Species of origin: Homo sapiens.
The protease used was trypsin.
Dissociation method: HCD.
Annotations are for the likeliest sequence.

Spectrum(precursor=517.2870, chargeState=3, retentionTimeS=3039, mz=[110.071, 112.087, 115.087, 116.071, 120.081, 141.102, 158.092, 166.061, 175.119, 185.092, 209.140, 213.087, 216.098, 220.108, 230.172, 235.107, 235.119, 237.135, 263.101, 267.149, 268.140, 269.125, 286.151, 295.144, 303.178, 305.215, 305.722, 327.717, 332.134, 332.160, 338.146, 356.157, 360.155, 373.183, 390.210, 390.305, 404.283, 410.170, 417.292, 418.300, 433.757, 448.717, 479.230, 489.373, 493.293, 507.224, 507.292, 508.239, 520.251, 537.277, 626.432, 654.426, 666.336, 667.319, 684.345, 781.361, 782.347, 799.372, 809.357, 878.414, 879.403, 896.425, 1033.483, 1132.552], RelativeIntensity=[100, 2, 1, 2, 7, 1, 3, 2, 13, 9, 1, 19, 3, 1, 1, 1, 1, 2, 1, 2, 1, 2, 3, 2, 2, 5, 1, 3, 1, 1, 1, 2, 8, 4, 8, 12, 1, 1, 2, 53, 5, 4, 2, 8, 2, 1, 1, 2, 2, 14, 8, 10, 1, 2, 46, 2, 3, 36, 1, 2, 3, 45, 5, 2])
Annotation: 175.119: y1, 303.178: y2, 390.210: y3, 537.277: y4, 684.345: y5, 799.372: y6, 896.425: y7, 448.717: y7(2+), 1033.483: y8, 1132.552: y9, 418.300: b1, 654.426: b3, 327.717: b3(2+), 433.757: b5(2+), 507.292: b6(2+), 158.092: y1-17, 286.151: y2-17, 373.183: y3-17, 520.251: y4-17, 666.336: y5-18, 667.319: y5-17, 781.361: y6-18, 782.347: y6-17, 878.414: y7-18, 879.403: y7-17, 508.239: y8-18(2+), 390.305: a1, 489.373: a2, 626.432: a3, 185.092: PD-28 internal, 209.140: VH-28 internal, 213.087: PD internal, 216.098: SQ internal, 235.107: FS internal, 235.119: HP internal, 237.135: VH internal, 263.101: DF internal, 267.149: FF-28 internal, 295.144: FF internal, 360.155: PDF internal, 410.170: DFF internal, 507.224: PDFF internal, 110.071: Imm-H, 112.087: Imm-R-17, 120.081: Imm-F, 305.215: tag ion
Candidates, best first:
  (+304.21)-LVHPDFFSQR 99%
Elemental formula: C66[13C]7H109N17[15N]2O18 | Calculated mass: 1548.8374 Da | From protein: Iron-sulfur cluster co-chaperone protein HscB (HSCB, Q8IWL3) | Location: 100-109 | Measured neutral mass: 1548.839 Da